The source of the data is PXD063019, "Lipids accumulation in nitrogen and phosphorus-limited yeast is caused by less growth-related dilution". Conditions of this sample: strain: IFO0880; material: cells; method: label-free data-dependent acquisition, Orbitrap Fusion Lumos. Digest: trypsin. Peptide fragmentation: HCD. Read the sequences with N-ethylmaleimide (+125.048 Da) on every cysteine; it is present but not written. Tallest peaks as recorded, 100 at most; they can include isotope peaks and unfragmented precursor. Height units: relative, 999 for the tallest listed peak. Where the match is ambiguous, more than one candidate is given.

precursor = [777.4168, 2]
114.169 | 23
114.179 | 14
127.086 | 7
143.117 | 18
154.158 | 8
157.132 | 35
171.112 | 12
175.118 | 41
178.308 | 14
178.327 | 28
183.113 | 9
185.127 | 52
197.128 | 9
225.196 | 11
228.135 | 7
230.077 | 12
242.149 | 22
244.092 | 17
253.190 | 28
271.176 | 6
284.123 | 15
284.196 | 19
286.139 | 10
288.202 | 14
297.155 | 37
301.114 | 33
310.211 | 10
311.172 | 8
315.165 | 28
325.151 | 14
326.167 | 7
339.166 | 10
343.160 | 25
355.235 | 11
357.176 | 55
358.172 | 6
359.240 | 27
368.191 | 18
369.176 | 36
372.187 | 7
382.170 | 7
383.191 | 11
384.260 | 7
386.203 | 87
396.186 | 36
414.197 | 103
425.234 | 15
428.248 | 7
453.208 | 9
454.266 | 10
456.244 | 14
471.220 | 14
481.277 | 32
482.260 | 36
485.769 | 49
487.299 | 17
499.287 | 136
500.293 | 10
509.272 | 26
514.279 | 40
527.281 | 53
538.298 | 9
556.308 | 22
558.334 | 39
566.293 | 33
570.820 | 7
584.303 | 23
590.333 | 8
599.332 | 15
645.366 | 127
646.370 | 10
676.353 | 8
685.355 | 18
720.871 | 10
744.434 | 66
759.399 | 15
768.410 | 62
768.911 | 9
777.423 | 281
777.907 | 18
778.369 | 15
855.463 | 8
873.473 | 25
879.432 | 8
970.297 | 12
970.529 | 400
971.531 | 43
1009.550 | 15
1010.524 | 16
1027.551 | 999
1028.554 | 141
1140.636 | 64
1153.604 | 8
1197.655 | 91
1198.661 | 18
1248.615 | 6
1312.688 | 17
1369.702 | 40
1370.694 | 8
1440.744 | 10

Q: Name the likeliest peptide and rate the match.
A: LAGDGIGPEVSAQAIR 0.99

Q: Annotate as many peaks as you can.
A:
mz,ion
143.117,internal GI-28
157.132,a2
171.112,internal GI
175.118,y1
185.127,b2
228.135,internal GIG
230.077,internal GDG
242.149,b3
244.092,internal AGD
271.176,y2-17
284.123,internal GPE
286.139,internal DGI
288.202,y2
301.114,internal AGDG
339.166,b4-18
343.160,internal GDGI
357.176,b4
358.172,internal SAQA
359.240,y3
383.191,internal GPEV
386.203,a5
396.186,b5-18
414.197,b5
485.769,y9^2
487.299,y4
499.287,a6
500.293,a6 iso1
509.272,b6-18
514.279,y10^2
527.281,b6
556.308,a7
558.334,y5
566.293,b7-18
570.820,y11^2
584.303,b7
599.332,y12^2
645.366,y6
646.370,y6 iso1
676.353,y14-18^2
685.355,y14^2
720.871,y15^2
744.434,y7
768.410,precursor-18^2
768.911,precursor-18^2 iso1
855.463,y8-18
873.473,y8
970.529,y9
971.531,y9 iso1
1010.524,y10-17
1027.551,y10
1028.554,y10 iso1
1140.636,y11
1197.655,y12
1198.661,y12 iso1
1248.615,b14-18
1312.688,y13
1369.702,y14
1370.694,y14 iso1
1440.744,y15

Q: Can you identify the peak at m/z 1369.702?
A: The ion y14 gives the peak at m/z 1369.702; it corresponds to the last 14 residues (GDGIGPEVSAQAIR), charge 1+.